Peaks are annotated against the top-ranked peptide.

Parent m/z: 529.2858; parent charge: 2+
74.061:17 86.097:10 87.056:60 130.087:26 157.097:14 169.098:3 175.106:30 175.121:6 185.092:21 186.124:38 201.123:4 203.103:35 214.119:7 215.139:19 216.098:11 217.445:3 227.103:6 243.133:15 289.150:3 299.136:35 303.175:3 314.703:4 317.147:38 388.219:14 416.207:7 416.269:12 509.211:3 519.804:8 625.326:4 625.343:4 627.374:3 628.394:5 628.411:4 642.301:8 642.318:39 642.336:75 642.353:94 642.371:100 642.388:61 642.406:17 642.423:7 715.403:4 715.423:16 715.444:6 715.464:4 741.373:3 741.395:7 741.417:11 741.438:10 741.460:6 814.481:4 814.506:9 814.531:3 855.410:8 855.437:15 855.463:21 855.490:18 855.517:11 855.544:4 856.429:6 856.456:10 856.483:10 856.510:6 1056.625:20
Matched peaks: 175.12 -> y1, 303.18 -> y2, 416.27 -> y3, 642.35 -> y5, 741.42 -> y6, 855.46 -> y7, 203.10 -> b2, 317.15 -> b3, 416.21 -> b4, 642.30 -> b6, 625.33 -> y5-NH3, 185.09 -> b2-H2O, 299.14 -> b3-H2O, 74.06 -> a1, 175.11 -> a2, 289.15 -> a3, 388.22 -> a4, 86.10 -> immonium L/I, 87.06 -> immonium N
First choice: TTNVPEIQR
ID confidence: 99%
Alternative assignments: none
Theoretical neutral mass: 1056.5564 Da; Mass error: +0.6 ppm; Cleavages seen: 6 of 8; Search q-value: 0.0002; Organism: Homo sapiens; Residues the ladder does not order: P5-E6

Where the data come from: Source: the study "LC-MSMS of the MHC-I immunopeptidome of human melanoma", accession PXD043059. Taxon: Homo sapiens. Experimental condition: extract: MHC class I immunoprecipitated peptides. Protease treatment was omitted before the peptides were measured. Instrument of acquisition: orbitrap.